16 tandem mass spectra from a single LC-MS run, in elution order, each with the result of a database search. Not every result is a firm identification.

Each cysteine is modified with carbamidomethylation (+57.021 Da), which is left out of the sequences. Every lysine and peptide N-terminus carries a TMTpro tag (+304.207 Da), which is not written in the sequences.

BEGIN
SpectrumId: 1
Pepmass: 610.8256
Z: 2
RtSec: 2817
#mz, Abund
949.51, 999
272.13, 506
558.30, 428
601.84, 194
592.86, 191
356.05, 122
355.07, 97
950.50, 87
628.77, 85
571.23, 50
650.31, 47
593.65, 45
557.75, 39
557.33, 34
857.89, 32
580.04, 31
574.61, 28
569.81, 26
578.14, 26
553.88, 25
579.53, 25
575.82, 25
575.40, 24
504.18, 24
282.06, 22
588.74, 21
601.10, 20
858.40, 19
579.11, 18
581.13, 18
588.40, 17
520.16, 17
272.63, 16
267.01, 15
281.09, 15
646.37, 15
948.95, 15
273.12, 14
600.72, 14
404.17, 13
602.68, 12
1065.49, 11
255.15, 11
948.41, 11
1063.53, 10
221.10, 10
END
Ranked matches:
* ETDALDPR, 0.75
Peak annotations:
- 272.13: y2
- 571.23: y5
- 601.84: precursor-18^2
- 650.31: b3
- 949.51: b6
- 950.50: b6+i

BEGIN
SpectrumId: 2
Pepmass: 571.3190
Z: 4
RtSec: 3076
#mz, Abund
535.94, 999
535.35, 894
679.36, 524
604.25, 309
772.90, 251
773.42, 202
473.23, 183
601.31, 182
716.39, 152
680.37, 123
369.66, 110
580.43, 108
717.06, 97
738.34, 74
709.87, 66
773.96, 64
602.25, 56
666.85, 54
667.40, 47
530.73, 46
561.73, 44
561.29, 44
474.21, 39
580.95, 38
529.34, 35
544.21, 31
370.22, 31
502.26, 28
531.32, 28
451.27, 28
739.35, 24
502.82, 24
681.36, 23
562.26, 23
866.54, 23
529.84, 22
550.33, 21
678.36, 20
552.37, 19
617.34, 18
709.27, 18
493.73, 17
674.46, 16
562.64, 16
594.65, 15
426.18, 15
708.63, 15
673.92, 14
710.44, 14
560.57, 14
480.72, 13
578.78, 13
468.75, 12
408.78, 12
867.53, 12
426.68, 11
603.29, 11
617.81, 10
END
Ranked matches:
* ASTDTRPTVVVLHGAPGSGR, 0.90
Precursor mass error: +0.2 ppm | Protein match: AAA+ ATPase domain-containing protein (KY5_5107c, A0A291QFB1) | Organism: Streptomyces formicae
Peak annotations:
- 369.66: y8^2
- 473.23: y5
- 474.21: y5+i
- 535.35: y16^3
- 544.21: y6
- 580.43: b14^3
- 601.31: y7
- 602.25: y7+i
- 604.25: b15^3
- 666.85: b10^2
- 679.36: b4
- 680.37: b4+i
- 716.39: b11^2
- 738.34: y8
- 739.35: y8+i
- 772.90: b12^2

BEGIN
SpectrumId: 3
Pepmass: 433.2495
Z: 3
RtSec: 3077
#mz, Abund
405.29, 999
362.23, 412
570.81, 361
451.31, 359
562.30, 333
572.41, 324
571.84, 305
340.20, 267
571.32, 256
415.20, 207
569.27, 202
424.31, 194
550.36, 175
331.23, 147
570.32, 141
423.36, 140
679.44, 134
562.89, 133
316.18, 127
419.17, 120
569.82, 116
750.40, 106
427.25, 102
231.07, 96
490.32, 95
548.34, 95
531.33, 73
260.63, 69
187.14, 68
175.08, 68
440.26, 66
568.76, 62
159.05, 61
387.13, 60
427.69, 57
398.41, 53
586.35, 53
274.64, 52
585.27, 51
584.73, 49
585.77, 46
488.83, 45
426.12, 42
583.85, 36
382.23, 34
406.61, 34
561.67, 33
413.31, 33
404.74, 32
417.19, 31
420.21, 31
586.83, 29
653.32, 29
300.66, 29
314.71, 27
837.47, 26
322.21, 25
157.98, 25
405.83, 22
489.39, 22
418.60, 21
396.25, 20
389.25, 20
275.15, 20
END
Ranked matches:
* RSPYAPFR, 0.90
Precursor mass error: +0.3 ppm | Protein match: DNA topoisomerase 1 (topA, A0ABY3WE57) | Organism: Streptomyces formicae
Peak annotations:
- 175.08: y1
- 231.07: b1^2
- 322.21: y2
- 404.74: b4^2
- 419.17: y3 or y7^2
- 427.25: precursor-18^3
- 440.26: b5^2
- 488.83: b6^2
- 490.32: y4
- 531.33: b2-17
- 548.34: b2
- 562.30: b7^2
- 653.32: y5
- 750.40: y6
- 837.47: y7

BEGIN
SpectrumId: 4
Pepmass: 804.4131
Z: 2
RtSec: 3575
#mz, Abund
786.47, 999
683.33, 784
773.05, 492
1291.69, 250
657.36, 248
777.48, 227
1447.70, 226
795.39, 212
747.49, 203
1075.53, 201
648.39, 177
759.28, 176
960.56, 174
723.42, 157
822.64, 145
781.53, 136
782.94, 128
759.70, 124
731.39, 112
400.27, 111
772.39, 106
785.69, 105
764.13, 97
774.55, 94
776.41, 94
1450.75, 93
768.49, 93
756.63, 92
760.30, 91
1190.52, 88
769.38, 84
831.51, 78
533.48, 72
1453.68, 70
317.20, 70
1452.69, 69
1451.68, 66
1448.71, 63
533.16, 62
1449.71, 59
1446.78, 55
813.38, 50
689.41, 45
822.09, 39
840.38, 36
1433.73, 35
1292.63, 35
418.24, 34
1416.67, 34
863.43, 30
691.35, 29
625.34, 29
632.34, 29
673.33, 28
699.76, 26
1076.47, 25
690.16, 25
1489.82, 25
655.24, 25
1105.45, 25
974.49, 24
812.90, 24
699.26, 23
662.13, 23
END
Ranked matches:
* LDDEGGTLADAAR, 0.99
Precursor mass error: -0.4 ppm | Protein match: ATP-dependent dethiobiotin synthetase BioD (bioD, A0A291Q1D4) | Organism: Streptomyces formicae
Peak annotations:
- 317.20: y3
- 418.24: b1
- 533.48: b2
- 648.39: b3
- 774.55: y8
- 777.48: b4
- 795.39: precursor-18^2
- 813.38: y9-18
- 831.51: y9
- 863.43: a6
- 960.56: y10
- 974.49: b7-18
- 1075.53: y11
- 1076.47: y11+i
- 1190.52: y12
- 1291.69: b10
- 1292.63: b10+i
- 1433.73: b12

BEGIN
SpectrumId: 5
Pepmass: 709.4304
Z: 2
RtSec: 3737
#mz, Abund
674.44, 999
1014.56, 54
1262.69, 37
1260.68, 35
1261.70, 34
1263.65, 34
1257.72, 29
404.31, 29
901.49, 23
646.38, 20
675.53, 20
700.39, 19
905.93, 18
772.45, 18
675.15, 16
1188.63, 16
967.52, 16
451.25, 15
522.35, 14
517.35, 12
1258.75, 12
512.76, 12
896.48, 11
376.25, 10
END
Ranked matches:
* VIESYAK, 0.90
Precursor mass error: -0.8 ppm | Protein match: Methionine aminopeptidase (map, A0A291Q769) | Organism: Streptomyces formicae
Peak annotations:
- 376.25: a1
- 404.31: b1
- 517.35: b2
- 522.35: y2
- 646.38: b3
- 896.48: b5
- 901.49: y5
- 967.52: b6
- 1014.56: y6

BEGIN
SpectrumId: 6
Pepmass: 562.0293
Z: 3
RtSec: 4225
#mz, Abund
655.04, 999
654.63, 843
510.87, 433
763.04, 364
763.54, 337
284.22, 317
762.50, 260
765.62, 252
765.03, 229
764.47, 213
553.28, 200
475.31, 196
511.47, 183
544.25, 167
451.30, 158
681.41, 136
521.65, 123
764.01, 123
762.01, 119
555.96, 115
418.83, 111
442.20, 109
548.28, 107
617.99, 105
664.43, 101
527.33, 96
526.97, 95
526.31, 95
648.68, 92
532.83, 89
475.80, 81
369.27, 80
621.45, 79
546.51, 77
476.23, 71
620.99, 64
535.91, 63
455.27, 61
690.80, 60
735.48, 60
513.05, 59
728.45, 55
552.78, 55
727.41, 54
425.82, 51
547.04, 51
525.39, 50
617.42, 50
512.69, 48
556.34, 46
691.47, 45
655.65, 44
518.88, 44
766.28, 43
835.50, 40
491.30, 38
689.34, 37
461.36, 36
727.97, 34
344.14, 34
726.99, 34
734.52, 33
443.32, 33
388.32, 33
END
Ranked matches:
* VPHVVLAVNK, 0.90
Precursor mass error: -1.9 ppm
Peak annotations:
- 369.27: b4^2
- 418.83: b5^2
- 451.30: y1
- 475.31: b6^2
- 510.87: b7^2
- 548.28: y2-17
- 617.42: b9^2
- 664.43: y3
- 735.48: y4

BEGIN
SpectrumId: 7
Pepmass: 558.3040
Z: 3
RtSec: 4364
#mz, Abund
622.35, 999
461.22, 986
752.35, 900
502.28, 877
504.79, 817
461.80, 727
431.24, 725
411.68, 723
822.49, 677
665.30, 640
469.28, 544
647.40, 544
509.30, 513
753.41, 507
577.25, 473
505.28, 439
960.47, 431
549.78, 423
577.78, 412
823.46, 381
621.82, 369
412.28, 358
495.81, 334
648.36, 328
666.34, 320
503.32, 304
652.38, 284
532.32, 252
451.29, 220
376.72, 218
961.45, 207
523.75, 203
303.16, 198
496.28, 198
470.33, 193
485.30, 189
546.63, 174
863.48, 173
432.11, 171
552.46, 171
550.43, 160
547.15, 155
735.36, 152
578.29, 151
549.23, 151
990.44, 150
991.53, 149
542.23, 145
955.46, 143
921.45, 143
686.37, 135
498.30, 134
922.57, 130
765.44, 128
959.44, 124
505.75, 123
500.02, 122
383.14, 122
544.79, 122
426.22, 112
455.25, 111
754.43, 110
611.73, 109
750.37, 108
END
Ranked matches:
* AFELGVSYAQQR, 0.99
Precursor mass error: -0.2 ppm
Peak annotations:
- 303.16: y2
- 376.72: y6^2
- 426.22: y7^2
- 431.24: y3
- 432.11: y3+i
- 461.22: b6^2
- 495.81: b7-18^2
- 502.28: y4
- 503.32: y4+i
- 504.79: b7^2
- 552.46: precursor-18^3
- 621.82: b9^2
- 652.38: b3
- 665.30: y5
- 666.34: y5+i
- 735.36: y6-17
- 750.37: b11^2
- 752.35: y6
- 753.41: y6+i
- 765.44: b4
- 822.49: b5
- 823.46: b5+i
- 921.45: b6

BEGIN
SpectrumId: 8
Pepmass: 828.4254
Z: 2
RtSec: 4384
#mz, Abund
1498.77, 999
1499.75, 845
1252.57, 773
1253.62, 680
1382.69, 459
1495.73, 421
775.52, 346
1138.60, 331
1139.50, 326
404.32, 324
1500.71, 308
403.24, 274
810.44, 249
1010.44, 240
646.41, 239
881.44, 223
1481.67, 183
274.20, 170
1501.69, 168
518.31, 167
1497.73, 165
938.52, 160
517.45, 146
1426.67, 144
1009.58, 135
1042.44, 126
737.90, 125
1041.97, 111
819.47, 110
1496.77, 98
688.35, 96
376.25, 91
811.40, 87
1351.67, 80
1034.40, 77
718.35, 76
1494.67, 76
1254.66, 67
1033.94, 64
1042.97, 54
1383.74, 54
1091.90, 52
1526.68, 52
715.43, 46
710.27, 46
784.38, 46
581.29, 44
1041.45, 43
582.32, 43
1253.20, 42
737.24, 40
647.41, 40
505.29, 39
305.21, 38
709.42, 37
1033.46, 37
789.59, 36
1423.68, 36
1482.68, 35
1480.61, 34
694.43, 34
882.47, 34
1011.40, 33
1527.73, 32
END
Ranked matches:
* VLEEYAEDEVR, 0.99
Precursor mass error: -0.7 ppm | Protein match: Putative ATP-binding protein (KY5_2823c, A0A291Q7Z2) | Organism: Streptomyces formicae
Peak annotations:
- 274.20: y2
- 376.25: a1
- 403.24: y3
- 404.32: b1
- 517.45: b2
- 518.31: y4
- 646.41: b3
- 718.35: y6
- 775.52: b4
- 819.47: precursor-18^2
- 881.44: y7
- 882.47: y7+i
- 938.52: b5
- 1009.58: b6
- 1010.44: y8
- 1011.40: y8+i
- 1138.60: b7
- 1139.50: y9
- 1252.57: y10
- 1382.69: b9
- 1383.74: b9+i
- 1481.67: b10
- 1482.68: b10+i

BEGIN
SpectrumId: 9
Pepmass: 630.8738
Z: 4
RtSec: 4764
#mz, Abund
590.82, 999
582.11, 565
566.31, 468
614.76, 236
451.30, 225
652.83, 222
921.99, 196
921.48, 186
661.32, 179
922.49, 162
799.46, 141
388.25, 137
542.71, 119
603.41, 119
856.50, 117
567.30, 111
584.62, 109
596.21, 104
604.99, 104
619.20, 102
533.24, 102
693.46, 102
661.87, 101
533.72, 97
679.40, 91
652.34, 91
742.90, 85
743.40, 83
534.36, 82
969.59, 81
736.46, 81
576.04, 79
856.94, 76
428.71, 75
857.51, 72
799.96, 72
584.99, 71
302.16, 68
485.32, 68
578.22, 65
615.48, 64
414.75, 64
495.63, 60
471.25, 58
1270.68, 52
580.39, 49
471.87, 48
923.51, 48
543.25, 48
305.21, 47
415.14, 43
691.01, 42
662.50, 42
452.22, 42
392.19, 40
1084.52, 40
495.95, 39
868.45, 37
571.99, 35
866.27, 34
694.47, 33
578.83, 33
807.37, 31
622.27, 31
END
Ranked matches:
* KAETGIIYIDEIDK, 0.99
Precursor mass error: -0.3 ppm | Protein match: ATP-dependent Clp protease ATP-binding subunit ClpX (clpX, A0A291Q880) | Organism: Streptomyces formicae
Peak annotations:
- 451.30: y1
- 452.22: y1+i
- 566.31: y2
- 567.30: y2+i
- 604.99: b6^2
- 652.34: b7-18^2
- 661.87: b7^2
- 679.40: y3
- 742.90: b8^2
- 799.46: b9^2
- 921.99: b11^2

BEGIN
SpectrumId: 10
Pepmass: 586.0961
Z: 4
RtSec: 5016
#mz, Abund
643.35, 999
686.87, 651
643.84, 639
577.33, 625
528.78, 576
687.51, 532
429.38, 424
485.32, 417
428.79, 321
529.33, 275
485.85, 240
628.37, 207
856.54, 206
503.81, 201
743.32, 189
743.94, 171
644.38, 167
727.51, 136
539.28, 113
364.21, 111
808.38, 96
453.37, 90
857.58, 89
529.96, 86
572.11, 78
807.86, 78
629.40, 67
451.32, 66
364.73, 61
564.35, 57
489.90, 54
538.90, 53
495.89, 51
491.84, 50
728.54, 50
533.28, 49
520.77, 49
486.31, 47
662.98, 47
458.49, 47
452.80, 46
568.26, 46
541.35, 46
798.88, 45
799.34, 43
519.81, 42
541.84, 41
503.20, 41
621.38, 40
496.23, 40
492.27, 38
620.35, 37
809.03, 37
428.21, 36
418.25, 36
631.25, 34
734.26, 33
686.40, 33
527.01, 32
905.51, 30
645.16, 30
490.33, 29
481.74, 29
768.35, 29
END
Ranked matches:
* LPLVELSPEETHQLK, 0.99
Precursor mass error: +0.1 ppm | Protein match: 4-hydroxy-tetrahydrodipicolinate synthase (dapA, A0A291QGG1) | Organism: Streptomyces formicae
Peak annotations:
- 364.21: b4^2
- 418.25: b1
- 429.38: y8^3
- 451.32: y1
- 528.78: b7^2
- 539.28: y11^3
- 564.35: y2
- 577.33: b8^2
- 628.37: b3
- 629.40: b3+i
- 643.35: y8^2
- 686.87: y9^2
- 727.51: b4
- 728.54: b4+i
- 743.32: y10^2
- 808.38: y11^2
- 856.54: b5

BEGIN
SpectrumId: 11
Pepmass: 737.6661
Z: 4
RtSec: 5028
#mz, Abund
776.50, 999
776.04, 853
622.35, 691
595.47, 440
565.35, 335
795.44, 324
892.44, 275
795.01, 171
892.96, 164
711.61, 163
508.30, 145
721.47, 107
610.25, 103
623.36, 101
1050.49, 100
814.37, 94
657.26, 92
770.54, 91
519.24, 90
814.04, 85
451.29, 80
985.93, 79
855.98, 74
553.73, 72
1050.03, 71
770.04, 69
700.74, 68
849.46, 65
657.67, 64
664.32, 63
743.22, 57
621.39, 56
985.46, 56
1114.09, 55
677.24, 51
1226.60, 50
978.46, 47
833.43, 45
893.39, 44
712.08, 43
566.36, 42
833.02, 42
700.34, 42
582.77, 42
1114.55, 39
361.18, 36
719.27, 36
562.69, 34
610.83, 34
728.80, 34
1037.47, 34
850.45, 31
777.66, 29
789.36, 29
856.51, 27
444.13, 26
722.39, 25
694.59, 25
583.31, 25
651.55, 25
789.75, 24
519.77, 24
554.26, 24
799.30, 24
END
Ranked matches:
* LFDGTQASLNKWEQVGGGK, 0.99
Precursor mass error: -1.1 ppm | Protein match: Glycosyl hydrolase (KY5_7052c, A0A291QJS6) | Organism: Streptomyces formicae
Peak annotations:
- 361.18: y5^2
- 451.29: y1
- 508.30: y2
- 519.24: b7^2
- 565.35: y3 or b2
- 582.77: y8^2
- 610.25: b9-18^2
- 622.35: y4
- 623.36: y4+i
- 721.47: y5
- 722.39: y5+i
- 795.44: y17^3
- 849.46: y6
- 850.45: y6+i
- 855.98: y10^2
- 892.44: b11^2
- 978.46: y7
- 1037.47: b7
- 1050.49: b13^2
- 1114.09: b14^2

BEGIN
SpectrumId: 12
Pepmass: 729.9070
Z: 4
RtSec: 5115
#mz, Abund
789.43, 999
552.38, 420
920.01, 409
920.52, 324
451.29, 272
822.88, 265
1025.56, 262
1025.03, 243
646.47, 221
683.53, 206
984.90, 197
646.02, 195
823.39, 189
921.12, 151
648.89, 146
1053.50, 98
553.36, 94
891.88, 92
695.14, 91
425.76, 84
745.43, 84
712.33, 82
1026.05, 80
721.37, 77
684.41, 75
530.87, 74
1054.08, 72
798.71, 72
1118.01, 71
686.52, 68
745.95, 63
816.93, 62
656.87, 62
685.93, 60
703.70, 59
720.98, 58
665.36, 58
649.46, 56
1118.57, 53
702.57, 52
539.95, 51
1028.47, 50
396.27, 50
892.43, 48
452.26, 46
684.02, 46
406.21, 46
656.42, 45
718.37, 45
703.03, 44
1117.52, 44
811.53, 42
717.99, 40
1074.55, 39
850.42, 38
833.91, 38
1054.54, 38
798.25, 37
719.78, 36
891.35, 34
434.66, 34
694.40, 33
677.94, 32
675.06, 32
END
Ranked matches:
* DIAPVLNLRPSDAGDPIGQMTK, 0.90
Precursor mass error: -1.6 ppm | Protein match: Ferric hydroxamate ABC transporter, periplasmic substrate binding protein FhuD (KY5_0692c, A0A291Q1U5) | Organism: Streptomyces formicae
Peak annotations:
- 451.29: y1
- 452.26: y1+i
- 552.38: y2
- 553.36: y2+i
- 648.89: b9^2
- 665.36: y3-18
- 683.53: y3
- 798.71: b12^2
- 811.53: y4
- 920.01: b15^2
- 1025.56: b17^2
- 1053.50: b18^2

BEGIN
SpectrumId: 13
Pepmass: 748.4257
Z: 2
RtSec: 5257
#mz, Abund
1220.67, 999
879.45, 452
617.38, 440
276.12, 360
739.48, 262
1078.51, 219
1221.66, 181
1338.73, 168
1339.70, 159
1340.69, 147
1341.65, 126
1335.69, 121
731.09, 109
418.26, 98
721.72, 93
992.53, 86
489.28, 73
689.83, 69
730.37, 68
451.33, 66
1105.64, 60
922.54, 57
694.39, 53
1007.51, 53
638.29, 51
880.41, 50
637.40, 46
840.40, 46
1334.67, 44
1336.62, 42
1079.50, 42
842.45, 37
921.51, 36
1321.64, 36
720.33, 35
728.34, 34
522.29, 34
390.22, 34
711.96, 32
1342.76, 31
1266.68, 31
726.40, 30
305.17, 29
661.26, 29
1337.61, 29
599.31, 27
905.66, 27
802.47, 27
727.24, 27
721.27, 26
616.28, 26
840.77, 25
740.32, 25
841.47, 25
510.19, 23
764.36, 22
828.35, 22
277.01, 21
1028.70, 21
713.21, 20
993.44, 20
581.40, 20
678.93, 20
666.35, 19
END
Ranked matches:
* LAQFDILDTR, 0.99
Precursor mass error: +0.1 ppm
Peak annotations:
- 276.12: y2
- 390.22: a1
- 418.26: b1
- 489.28: b2
- 617.38: y5 or b3
- 739.48: precursor-18^2
- 764.36: b4
- 879.45: y7
- 880.41: y7+i
- 992.53: b6
- 993.44: b6+i
- 1007.51: y8
- 1078.51: y9
- 1079.50: y9+i
- 1105.64: b7
- 1220.67: b8
- 1221.66: b8+i
- 1321.64: b9

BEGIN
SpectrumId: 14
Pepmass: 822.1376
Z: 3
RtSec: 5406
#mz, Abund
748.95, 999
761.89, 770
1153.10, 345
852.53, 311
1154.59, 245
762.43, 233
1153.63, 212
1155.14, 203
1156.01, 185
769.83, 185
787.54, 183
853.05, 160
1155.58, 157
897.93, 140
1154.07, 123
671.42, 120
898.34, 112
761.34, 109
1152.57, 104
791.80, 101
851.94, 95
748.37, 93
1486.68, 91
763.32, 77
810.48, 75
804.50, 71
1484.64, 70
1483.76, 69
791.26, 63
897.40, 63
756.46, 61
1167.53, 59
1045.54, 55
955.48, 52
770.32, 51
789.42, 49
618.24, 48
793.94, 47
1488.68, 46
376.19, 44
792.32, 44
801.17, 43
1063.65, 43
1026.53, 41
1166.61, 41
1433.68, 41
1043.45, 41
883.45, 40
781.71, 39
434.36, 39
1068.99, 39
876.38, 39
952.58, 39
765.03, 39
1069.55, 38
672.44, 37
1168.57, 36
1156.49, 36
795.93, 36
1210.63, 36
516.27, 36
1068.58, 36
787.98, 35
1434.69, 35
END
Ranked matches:
* AWAELRPVAVLAPDASALGPR, 0.90
Precursor mass error: -0.5 ppm | Protein match: Putative LacI-family transcriptional regulator (KY5_7473, A0A291QLA2) | Organism: Streptomyces formicae
Peak annotations:
- 376.19: b1
- 516.27: b6^2
- 671.42: y7
- 672.44: y7+i
- 762.43: b4
- 763.32: b4+i
- 791.80: b12^2
- 851.94: y17^2
- 883.45: y9
- 897.93: b14^2
- 1068.58: b18^2
- 1166.61: y12
- 1210.63: b8-17
- 1433.68: y15
- 1434.69: y15+i

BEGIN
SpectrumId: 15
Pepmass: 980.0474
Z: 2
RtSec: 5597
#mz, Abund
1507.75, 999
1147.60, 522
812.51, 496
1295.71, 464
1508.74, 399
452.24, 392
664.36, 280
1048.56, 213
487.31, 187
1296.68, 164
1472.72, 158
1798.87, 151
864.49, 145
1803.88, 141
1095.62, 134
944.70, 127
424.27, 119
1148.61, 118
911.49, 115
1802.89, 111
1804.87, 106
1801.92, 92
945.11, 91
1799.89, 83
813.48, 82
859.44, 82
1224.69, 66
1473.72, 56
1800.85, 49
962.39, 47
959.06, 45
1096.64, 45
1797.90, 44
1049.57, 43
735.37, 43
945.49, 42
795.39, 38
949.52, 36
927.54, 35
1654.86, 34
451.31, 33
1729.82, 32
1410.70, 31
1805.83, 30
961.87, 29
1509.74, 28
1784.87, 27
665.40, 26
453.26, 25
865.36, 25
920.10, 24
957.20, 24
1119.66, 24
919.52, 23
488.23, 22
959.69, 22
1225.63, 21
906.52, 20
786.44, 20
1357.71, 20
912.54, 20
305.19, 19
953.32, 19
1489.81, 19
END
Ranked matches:
* FPDAELAVPIDQLAR, 0.99
Precursor mass error: +0.2 ppm | Protein match: Putative cytochrome P450 hydroxylase (KY5_0744, A0A291Q2D2) | Organism: Streptomyces formicae
Peak annotations:
- 424.27: a1
- 452.24: b1
- 453.26: b1+i
- 487.31: y4
- 488.23: y4+i
- 664.36: b3
- 665.40: b3+i
- 735.37: b4
- 795.39: y7-17
- 812.51: y7
- 813.48: y7+i
- 864.49: b5
- 865.36: b5+i
- 911.49: y8
- 912.54: y8+i
- 949.52: a6
- 1048.56: b7
- 1049.57: b7+i
- 1095.62: y10
- 1096.64: y10+i
- 1119.66: a8
- 1147.60: b8
- 1148.61: b8+i
- 1224.69: y11
- 1225.63: y11+i
- 1295.71: y12
- 1296.68: y12+i
- 1357.71: b10
- 1410.70: y13
- 1472.72: b11
- 1473.72: b11+i
- 1489.81: y14-18
- 1507.75: y14
- 1508.74: y14+i
- 1784.87: b14

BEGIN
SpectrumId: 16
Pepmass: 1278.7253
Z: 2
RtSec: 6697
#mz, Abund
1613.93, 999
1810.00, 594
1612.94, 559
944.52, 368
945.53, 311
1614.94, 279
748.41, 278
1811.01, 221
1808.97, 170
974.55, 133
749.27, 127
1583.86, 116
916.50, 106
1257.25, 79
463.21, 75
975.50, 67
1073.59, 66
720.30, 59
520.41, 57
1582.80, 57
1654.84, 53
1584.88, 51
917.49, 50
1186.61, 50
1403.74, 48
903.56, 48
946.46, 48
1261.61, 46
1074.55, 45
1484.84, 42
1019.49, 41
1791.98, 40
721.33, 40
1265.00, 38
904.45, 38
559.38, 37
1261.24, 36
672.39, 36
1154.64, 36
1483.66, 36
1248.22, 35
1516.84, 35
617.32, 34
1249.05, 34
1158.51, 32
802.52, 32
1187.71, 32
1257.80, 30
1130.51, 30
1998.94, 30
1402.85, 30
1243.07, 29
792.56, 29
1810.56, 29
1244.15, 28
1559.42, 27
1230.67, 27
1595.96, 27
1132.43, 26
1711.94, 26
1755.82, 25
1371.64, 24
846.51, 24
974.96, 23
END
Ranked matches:
* TGGPMPVPLESLVATTAATLAVR, 0.99
Precursor mass error: +1.7 ppm | Protein match: Myo-inositol 2-dehydrogenase (KY5_0161c, A0A291Q0G0) | Organism: Streptomyces formicae
Peak annotations:
- 463.21: b2
- 520.41: b3
- 559.38: y5
- 617.32: b4
- 720.30: a5
- 748.41: b5
- 749.27: b5+i
- 802.52: y8
- 903.56: y9
- 916.50: a7
- 944.52: b7
- 974.55: y10
- 1073.59: y11
- 1074.55: y11+i
- 1154.64: b9
- 1186.61: y12
- 1187.71: y12+i
- 1402.85: y14
- 1483.66: b12
- 1582.80: b13
- 1595.96: y16-17
- 1612.94: y16
- 1711.94: y17
- 1791.98: y18-17
- 1808.97: y18

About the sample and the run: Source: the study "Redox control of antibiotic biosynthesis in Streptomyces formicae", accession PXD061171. Derived from Streptomyces formicae. Experimental condition: material: whole-cell biomass; medium: SFM agar; time: 5 days growth. Digestion: trypsin. Mass spectrometer: Orbitrap Eclipse. Fragmentation method: CID. The fragment scans are low resolution (about ±0.5 m/z).